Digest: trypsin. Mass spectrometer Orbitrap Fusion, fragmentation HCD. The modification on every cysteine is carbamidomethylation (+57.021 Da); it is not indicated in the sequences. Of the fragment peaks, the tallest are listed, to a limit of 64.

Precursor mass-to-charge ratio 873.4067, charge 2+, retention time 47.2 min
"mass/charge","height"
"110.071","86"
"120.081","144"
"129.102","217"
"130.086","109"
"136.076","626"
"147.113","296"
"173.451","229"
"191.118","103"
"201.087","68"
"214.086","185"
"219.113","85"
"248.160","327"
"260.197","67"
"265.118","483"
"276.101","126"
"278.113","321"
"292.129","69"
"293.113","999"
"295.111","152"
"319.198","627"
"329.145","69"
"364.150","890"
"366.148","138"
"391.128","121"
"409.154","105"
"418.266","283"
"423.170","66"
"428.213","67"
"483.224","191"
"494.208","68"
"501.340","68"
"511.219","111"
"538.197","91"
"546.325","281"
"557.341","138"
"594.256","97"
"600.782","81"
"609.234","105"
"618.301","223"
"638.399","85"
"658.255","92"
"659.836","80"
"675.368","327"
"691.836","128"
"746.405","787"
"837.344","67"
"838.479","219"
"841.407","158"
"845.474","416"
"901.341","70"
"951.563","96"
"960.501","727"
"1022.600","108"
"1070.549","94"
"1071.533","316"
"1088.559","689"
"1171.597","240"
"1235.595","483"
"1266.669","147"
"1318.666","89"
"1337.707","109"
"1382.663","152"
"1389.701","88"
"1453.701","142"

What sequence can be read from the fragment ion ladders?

Charge 2+ and m/z 873.4067 put the neutral mass of the precursor at 1744.799 Da.

y series, reading in from the C-terminus, initial value water plus a proton (19.018):
y1 147.113: +128.095 = K
y2 248.160: +101.047 = T
y3 319.198: +71.038 = A
y4 418.266: +99.068 = V
y5 546.325: +128.059 = Q
y6 675.368: +129.043 = E
y7 746.405: +71.037 = A
y8 845.474: +99.069 = V
y9 960.501: +115.027 = D
y10 1088.559: +128.058 = Q
y11 1235.595: +147.036 = M(+15.99)
y12 1382.663: +147.068 = F
y13 1453.701: +71.038 = A
From: last y ion; to: whole peptide (MH+); difference: 292.11 = a gap that fits E + Y (order open)

b ions, from the N-terminus, starting at a proton (1.007):
b2 293.113: +292.106 = a gap that fits E + Y (order open)
b3 364.150: +71.037 = A
b4 511.219: +147.069 = F
b5 658.255: +147.036 = M(+15.99)
b7 901.341: +243.086 = a gap that fits D + Q, or E + N, or G + W (order open)

So far the sequence reads <gap 292.106>AFM[Oxidation]QDVAEQVATK, with masses in place of the unread parts.

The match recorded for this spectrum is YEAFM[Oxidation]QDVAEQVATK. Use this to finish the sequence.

The gap of 292.106 is YE, calculated 292.106.
Its calculated mass is 1744.798 Da, and the precursor gives 1744.799.

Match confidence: 99%
Ions assigned: 293.113 b2 | 364.150 b3 | 746.405 y7 | 960.501 y9 | 1088.559 y10 | 319.198 y3 | 136.076 Imm-Y | 265.118 a2 | 1235.595 y11 | 845.474 y8 | 248.160 y2 | 675.368 y6 | 1071.533 y10-NH3 | 147.113 y1 | 418.266 y4 | 546.325 y5 | 1171.597 y11-CH4SO | 618.301 y11++ | 129.102 y1-H2O | 483.224 a4 | 841.407 precursor-CH4SO++ | 295.111 internal-FM[Oxidation] | 1382.663 y12 | 120.081 Imm-F | 1453.701 y13 | 366.148 internal-AFM[Oxidation] | 691.836 y12++ | 276.101 internal-M[Oxidation]Q | 391.128 internal-M[Oxidation]QD | 511.219 b4 | 130.086 y1-NH3 | 191.118 internal-AF-CO | 594.256 b5-CH4SO | 1070.549 y10-H2O | 658.255 b5 | 538.197 internal-FM[Oxidation]QD | 1318.666 y12-CH4SO | 1389.701 y13-CH4SO | 219.113 internal-AF | 659.836 y12-CH4SO++ | 901.341 b7 | 329.145 internal-AEQ | 201.087 internal-EA | 494.208 internal-AFM[Oxidation]Q | 837.344 b7-CH4SO | 428.213 internal-VAEQ | 423.170 internal-FM[Oxidation]Q